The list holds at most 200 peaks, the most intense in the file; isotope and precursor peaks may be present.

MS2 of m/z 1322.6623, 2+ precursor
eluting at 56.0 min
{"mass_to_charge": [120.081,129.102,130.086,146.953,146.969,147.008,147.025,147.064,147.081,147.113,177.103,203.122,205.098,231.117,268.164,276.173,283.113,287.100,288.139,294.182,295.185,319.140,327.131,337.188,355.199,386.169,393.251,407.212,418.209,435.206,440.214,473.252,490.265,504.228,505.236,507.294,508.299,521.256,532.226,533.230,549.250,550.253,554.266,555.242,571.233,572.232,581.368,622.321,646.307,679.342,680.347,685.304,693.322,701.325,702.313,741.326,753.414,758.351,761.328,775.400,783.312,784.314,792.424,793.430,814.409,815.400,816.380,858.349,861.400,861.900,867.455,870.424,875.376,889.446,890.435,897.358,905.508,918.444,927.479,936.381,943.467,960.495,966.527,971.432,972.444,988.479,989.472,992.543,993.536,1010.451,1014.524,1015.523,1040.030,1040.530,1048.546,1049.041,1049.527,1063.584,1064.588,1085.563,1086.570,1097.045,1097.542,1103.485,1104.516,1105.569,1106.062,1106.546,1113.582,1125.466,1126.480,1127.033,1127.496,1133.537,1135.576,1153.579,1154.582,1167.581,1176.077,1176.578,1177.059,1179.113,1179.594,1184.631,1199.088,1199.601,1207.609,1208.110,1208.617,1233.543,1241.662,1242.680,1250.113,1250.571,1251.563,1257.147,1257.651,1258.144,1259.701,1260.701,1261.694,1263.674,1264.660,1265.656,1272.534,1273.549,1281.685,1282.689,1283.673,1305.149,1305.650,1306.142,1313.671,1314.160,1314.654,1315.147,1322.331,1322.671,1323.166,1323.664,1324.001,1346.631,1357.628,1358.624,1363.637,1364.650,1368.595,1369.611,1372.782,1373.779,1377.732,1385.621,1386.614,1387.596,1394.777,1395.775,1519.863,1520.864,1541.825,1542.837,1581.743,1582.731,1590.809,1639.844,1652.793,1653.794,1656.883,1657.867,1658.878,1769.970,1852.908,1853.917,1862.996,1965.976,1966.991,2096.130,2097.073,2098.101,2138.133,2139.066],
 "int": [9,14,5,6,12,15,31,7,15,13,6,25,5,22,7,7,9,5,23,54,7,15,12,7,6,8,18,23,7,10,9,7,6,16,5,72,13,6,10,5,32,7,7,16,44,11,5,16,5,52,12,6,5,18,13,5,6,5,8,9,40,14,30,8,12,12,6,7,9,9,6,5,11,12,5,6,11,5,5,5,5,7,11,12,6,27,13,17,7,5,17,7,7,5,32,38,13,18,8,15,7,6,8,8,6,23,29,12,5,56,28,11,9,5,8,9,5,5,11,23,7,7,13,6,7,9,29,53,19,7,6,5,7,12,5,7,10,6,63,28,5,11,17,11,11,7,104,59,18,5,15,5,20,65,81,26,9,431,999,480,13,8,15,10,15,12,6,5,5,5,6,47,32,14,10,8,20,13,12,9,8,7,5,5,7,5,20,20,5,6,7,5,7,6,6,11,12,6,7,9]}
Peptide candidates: {"MVGFNPDNIDFIPVASLLGDNVFK plus a sodium ion in place of a proton (+21.982 Da), site not determined": 0.90}
From protein: Elongation factor 1-alpha (tuf, Q6LXI1)
Position in protein: 175-198
Species: Methanococcus maripaludis
Precursor neutral mass: 2643.310 Da
What each peak is:
immonium F	120.081
y1-H2O	129.102
y1-NH3	130.086
y1	147.113
internal-GF-CO	177.103
a2	203.122
internal-GF	205.098
b2	231.117
internal-PVA	268.164
y2-H2O	276.173
internal-GDN	287.100
b3	288.139
y2	294.182
y2 M+1	295.185
internal-GFN	319.140
internal-NPD	327.131
internal-PVAS	355.199
internal-GDNV	386.169
y3	393.251
a4	407.212
internal-VGFN	418.209
b4	435.206
internal-PDNI	440.214
y4-NH3	490.265
y4	507.294
y4 M+1	508.299
a5	521.256
b5-NH3	532.226
b5-NH3 M+1	533.230
b5	549.250
b5 M+1	550.253
internal-PVASLL	581.368
y5	622.321
b6	646.307
y6	679.342
y6 M+1	680.347
b7	761.328
y7-NH3	775.400
y7	792.424
y7 M+1	793.430
b8-NH3	858.349
b8	875.376
y8	905.508
b9-NH3	971.432
y9	992.543
y19-NH3²⁺	1040.030
y19-NH3²⁺ M+1	1040.530
y19²⁺	1048.546
y19²⁺ M+1	1049.041
y10	1063.584
y10 M+1	1064.588
y20-NH3²⁺	1097.045
y20-NH3²⁺ M+1	1097.542
y20²⁺	1105.569
y20²⁺ M+1	1106.062
b10	1125.466
b10 M+1	1126.480
y21²⁺	1179.113
y22-NH3²⁺	1199.088
y22²⁺	1207.609
y22²⁺ M+1	1208.110
y22²⁺ M+2	1208.617
y12-NH3	1242.680
y23²⁺	1257.147
y23²⁺ M+1	1257.651
y23²⁺ M+2	1258.144
y12	1259.701
y12 M+1	1260.701
y12 M+2	1261.694
b11	1272.534
parent-H2O²⁺	1313.671
parent-NH3²⁺	1314.160
parent-NH3²⁺ M+1	1314.654
parent-NH3²⁺ M+2	1315.147
parent²⁺	1322.671
parent²⁺ M+1	1323.166
parent²⁺ M+2	1323.664
a12	1357.628
a12 M+1	1358.624
b12-NH3	1368.595
y13	1372.782
y13 M+1	1373.779
b12	1385.621
b12 M+1	1386.614
y14	1519.863
y14 M+1	1520.864
b14	1581.743
y15-NH3	1639.844
b15	1652.793
b15 M+1	1653.794
y15	1656.883
y16	1769.970
b17	1852.908
b17 M+1	1853.917
b18	1965.976
b18 M+1	1966.991

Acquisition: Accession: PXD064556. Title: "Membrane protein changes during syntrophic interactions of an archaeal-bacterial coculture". Species listed for the study: Nitratidesulfovibrio vulgaris str. Hildenborough and Methanococcus maripaludis S2. Sample conditions: treatment: monoculture; material: whole cells; medium: CCMA medium, anaerobic, 37 °C; time: stationary phase. Peptides were generated by digestion with trypsin. Fragmentation: HCD; instrument: Orbitrap Exploris 480.